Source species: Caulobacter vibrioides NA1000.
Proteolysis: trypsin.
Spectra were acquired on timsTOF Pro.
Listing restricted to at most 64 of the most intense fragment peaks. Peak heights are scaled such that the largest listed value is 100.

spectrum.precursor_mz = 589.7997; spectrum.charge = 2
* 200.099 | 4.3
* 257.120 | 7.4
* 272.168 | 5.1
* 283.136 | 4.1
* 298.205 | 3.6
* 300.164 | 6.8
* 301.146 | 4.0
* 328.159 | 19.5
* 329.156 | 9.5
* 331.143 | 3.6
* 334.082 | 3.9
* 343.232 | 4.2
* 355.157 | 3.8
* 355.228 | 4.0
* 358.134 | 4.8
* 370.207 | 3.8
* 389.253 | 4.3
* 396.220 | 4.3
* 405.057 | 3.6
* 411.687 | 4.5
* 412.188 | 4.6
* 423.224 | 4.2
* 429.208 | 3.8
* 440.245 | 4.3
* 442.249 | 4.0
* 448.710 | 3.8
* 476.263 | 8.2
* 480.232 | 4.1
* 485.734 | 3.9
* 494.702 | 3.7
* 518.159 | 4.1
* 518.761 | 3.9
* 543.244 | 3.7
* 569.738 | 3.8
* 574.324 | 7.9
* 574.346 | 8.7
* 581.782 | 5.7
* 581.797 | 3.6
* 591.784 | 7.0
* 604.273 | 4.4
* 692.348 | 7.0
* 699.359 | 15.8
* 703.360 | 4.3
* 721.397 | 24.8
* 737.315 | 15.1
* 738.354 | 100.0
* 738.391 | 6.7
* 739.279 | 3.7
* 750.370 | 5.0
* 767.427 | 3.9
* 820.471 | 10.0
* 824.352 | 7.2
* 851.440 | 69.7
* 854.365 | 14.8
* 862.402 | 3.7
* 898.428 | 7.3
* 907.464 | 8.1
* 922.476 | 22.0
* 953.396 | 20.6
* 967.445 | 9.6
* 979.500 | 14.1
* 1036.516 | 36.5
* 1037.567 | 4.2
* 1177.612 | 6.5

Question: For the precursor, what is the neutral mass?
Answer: 1177.585 Da; that is (m/z − 1.00728) times 2.

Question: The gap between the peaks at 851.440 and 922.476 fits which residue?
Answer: Subtraction gives 71.036, which matches the residue mass of alanine (A) (71.037).

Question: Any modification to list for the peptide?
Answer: None.

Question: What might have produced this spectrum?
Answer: AAGGAIFDGFPR (confidence 0.99)

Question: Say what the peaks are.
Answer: 257.120 (b4); 272.168 (y2); 300.164 (a5); 328.159 (b5); 476.263 (y4); 518.761 (y10 2+); 738.354 (y6); 851.440 (y7); 922.476 (y8); 979.500 (y9); 1036.516 (y10)

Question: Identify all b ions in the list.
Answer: b4 and b5.

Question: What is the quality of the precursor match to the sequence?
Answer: Since the calculated m/z is 589.8013, the error works out to -2.7 ppm.

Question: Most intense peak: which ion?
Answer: The ion y6 accounts for m/z 738.354: the last 6 residues (FDGFPR), charge 1+.

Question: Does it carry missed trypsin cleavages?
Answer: None present.